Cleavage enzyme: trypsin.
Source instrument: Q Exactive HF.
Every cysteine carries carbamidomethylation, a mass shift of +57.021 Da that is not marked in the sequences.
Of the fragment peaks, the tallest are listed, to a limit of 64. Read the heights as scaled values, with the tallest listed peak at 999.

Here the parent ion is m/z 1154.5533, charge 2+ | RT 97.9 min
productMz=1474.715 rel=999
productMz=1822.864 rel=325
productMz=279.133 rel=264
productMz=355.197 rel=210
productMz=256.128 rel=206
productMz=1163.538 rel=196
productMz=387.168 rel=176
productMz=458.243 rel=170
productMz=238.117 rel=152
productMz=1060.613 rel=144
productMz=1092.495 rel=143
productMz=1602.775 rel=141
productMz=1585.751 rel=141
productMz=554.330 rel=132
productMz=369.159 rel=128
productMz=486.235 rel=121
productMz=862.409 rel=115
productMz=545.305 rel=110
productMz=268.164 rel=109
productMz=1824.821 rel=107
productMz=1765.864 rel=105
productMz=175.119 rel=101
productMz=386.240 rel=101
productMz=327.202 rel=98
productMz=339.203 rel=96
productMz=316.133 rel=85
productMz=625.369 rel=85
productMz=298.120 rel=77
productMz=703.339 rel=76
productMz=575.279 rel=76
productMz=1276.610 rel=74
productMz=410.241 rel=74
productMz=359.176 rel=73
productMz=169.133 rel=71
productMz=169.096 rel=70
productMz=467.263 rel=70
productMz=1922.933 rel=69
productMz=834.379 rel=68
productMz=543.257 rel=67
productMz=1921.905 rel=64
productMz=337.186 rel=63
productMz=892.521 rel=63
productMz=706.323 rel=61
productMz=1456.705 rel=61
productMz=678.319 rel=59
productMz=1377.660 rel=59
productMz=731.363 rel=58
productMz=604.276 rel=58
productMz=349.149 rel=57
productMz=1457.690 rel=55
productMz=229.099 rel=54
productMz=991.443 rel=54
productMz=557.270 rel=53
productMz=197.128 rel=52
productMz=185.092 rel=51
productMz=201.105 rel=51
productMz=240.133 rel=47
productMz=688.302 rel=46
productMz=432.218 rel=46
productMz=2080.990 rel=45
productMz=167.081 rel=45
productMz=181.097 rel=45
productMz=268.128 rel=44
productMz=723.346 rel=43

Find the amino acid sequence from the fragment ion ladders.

The 2+ precursor ion, m/z 1154.5533, has neutral mass 2307.092 Da.

We read the y series from the C-terminus, starting from water plus a proton (19.018):
y1 175.119: +156.101 = R
y3 432.218: +257.099 = tentatively A + W, or C(+57.02) + P, or E + Q, order unknown
y4 545.305: +113.087 = L/I
y6 731.363: +186.058 = tentatively A + D, or E + G, order unknown
y7 862.409: +131.046 = M
y8 991.443: +129.034 = E
y9 1092.495: +101.052 = T
y10 1163.538: +71.043 = A
y11 1276.610: +113.072 = L/I
y12 1377.660: +101.050 = T
y13 1474.715: +97.055 = P
y14 1602.775: +128.060 = Q
y16 1822.864: +220.089 = tentatively G + Y, order unknown
From the last y ion to the whole peptide (MH+): 485.24 = an open gap

b series | from N-terminus | start H+ (1.007):
b2 229.099: +228.092 = tentatively D + L/I, or E + V, or M + P, or N + N, order unknown
b3 316.133: +87.034 = S
b4 387.168: +71.035 = A
b5 486.235: +99.067 = V
b6 543.257: +57.022 = G
b7 706.323: +163.066 = Y
b8 834.379: +128.056 = Q

These steps get as far as [gap 228.092]SAVGYQPTLATEM[gap 186.058]L[gap 257.099]R, leaving the gaps open. L = Leu or Ile.

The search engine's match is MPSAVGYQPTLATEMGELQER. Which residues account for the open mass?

MP weighs 228.093, for the gap of 228.092.
GE weighs 186.064, for the gap of 186.058.
QE weighs 257.101, for the gap of 257.099.
Calculated mass 2307.088 Da; observed 2307.092 Da.

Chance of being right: 99%
Assignments: internal PS-H2O 167.081; y1 175.119; internal PS 185.092; a2 201.105; b2 229.099; internal PSA-H2O 238.117; internal PSA 256.128; b3-H2O 298.120; b3 316.133; internal GYQ 349.149; internal PSAV 355.197; a4 359.176; b4-H2O 369.159; b4 387.168; y3 432.218; a5 458.243; b5 486.235; b6 543.257; y4 545.305; internal PSAVGY 575.279; b7-H2O 688.302; b7 706.323; y6 731.363; b8 834.379; y7 862.409; y8 991.443; y9 1092.495; y10 1163.538; y11 1276.610; y12 1377.660; y13-H2O 1456.705; y13-NH3 1457.690; y13 1474.715; y14-NH3 1585.751; y14 1602.775; y15 1765.864; y16 1822.864; y17 1921.905